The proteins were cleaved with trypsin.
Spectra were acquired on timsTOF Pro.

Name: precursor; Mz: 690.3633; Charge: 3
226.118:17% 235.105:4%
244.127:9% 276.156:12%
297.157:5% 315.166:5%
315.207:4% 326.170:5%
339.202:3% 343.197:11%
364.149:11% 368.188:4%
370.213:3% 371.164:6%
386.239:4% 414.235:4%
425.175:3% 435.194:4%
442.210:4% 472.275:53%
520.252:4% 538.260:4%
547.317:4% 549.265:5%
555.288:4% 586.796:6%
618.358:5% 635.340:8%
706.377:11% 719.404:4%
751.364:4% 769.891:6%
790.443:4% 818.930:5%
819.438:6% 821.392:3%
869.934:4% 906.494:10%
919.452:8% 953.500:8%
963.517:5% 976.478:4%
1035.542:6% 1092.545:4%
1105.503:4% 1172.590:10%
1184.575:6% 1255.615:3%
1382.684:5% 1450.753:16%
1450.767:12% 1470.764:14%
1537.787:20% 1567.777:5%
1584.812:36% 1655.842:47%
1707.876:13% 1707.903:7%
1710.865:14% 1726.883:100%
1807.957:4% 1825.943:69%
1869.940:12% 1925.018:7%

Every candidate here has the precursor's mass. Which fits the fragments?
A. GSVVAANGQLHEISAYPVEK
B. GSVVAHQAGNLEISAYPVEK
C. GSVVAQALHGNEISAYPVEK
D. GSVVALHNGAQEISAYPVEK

Result: A, GSVVAANGQLHEISAYPVEK.

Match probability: 0.99
Peak identities: 226.12 = b3-H2O, 244.13 = b3, 276.16 = y2, 326.17 = internal PVE, 343.20 = b4, 386.24 = a5, 414.24 = b5, 472.28 = y4, 586.80 = y10 2+, 635.34 = y5, 706.38 = y6, 906.49 = y8, 1035.54 = y9, 1172.59 = y10, 1470.76 = y13, 1567.78 = y14-NH3, 1584.81 = y14, 1655.84 = y15, 1726.88 = y16, 1807.96 = y17-H2O, 1825.94 = y17, 1925.02 = y18
Further peaks fit a co-eluting peptide: AEYAVSPDTAIYATATGNKK, charge 3, m/z 691.02; its peaks: 364.15 = b3, 547.32 = y5, 618.36 = y6, 719.40 = y7, 790.44 = y8, 953.50 = y9, 1450.75 = y14, 1537.79 = y15, 1707.90 = y17